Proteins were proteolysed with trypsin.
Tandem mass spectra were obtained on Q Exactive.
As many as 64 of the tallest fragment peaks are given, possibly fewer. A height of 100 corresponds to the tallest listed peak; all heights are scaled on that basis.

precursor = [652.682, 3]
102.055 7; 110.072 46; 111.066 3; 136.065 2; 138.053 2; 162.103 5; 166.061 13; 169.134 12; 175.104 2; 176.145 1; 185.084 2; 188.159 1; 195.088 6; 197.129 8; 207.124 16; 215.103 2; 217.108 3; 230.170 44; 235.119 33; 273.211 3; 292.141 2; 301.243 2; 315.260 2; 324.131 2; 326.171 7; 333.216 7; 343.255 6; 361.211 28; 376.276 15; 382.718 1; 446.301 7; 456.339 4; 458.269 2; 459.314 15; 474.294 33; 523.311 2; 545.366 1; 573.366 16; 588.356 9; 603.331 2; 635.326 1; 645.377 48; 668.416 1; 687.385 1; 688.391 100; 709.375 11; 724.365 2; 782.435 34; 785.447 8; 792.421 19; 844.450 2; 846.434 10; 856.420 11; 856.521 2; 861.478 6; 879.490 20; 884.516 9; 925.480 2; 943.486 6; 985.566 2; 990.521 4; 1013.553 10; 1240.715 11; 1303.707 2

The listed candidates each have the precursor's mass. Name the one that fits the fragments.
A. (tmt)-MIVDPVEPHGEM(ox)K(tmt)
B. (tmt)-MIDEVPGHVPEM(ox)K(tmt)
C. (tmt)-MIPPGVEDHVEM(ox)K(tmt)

A, i.e. (tmt)-MIVDPVEPHGEM(ox)K(tmt).

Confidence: 99%
Interpreted peaks:
376.276: y1
523.311: y2
709.375: y4
846.434: y5
943.486: y6
361.211: b1
474.294: b2
573.366: b3
688.391: b4
785.447: b5
884.516: b6
1013.553: b7
459.314: y2-CH4SO
588.356: y3-CH4SO
635.326: y3-NH3
645.377: y4-CH4SO
782.435: y5-CH4SO
879.490: y6-CH4SO
925.480: y6-H2O
333.216: a1
446.301: a2
545.366: a3
856.521: a6
985.566: a7
169.134: internal PV-CO
195.088: internal HG
197.129: internal PV
207.124: internal PH-CO
215.103: internal VD
235.119: internal PH
292.141: internal PHG
324.131: internal HGE
326.171: internal PVE
102.055: imm E
110.072: imm H
230.170: tag ion